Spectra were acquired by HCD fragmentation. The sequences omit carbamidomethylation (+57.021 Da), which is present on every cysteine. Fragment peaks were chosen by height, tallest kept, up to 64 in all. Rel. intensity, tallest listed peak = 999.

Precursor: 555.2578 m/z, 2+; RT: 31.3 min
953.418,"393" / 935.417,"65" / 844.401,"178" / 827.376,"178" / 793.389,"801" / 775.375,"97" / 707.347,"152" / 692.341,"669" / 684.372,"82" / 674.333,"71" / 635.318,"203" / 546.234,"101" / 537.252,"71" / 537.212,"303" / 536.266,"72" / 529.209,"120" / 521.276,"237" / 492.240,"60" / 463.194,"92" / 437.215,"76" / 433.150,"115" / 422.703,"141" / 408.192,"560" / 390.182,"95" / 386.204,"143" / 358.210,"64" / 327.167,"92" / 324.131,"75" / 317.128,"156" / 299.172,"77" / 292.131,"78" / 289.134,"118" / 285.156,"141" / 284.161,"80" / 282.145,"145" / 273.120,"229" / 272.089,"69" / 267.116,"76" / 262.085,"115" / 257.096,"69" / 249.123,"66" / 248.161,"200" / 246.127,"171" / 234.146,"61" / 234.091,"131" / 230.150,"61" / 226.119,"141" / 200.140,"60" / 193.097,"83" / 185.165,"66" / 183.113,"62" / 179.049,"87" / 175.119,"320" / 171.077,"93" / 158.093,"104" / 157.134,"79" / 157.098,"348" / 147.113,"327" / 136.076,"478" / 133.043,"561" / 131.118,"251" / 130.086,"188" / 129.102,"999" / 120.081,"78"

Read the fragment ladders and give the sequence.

Precursor (2+) at m/z 555.2578: neutral mass 1108.501 Da.

y fragments, read from the C-terminus, starting with one water and one proton (19.018):
y1 147.113: +128.095 = K
y2 248.161: +101.048 = T
y3 408.192: +160.031 = C(+57.02)
y4 521.276: +113.084 = L/I
y5 635.318: +114.042 = N
y6 692.341: +57.023 = G
y7 793.389: +101.048 = T
y8 953.418: +160.029 = C(+57.02)
Delta mass, final y ion to intact peptide (MH+): 156.09 = perhaps R, or G + V (order unknown)

b ladder as read from the N-terminus, with a proton (1.007) as the base:
b? 157.098: +156.091 = perhaps R, or G + V (order unknown)
b? 317.128: +160.030 = C(+57.02)

Combined: [gap 156.091]CTGNLCTK. These steps give only the mass of each gap. Read L as L or I.

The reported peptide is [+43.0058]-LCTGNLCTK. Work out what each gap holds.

[+43.0058]-L weighs 156.090, for the gap of 156.091.
The peptide's calculated mass is 1108.501 Da.

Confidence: 0.99
Interpreted peaks:
129.102: a1+
130.086: y1-NH3+
133.043: imm C(cam)
147.113: y1+
157.098: b1+
230.150: y2-H2O+
234.091: internal CT-CO
248.161: y2+
262.085: internal CT
273.120: internal TGN
285.156: internal GNL
289.134: a2+
317.128: b2+
386.204: internal TGNL
390.182: a3+
408.192: y3+
433.150: internal CTGN
521.276: y4+
635.318: y5+
674.333: y6-H2O+
692.341: y6+
775.375: y7-H2O+
793.389: y7+
935.417: y8-H2O+
953.418: y8+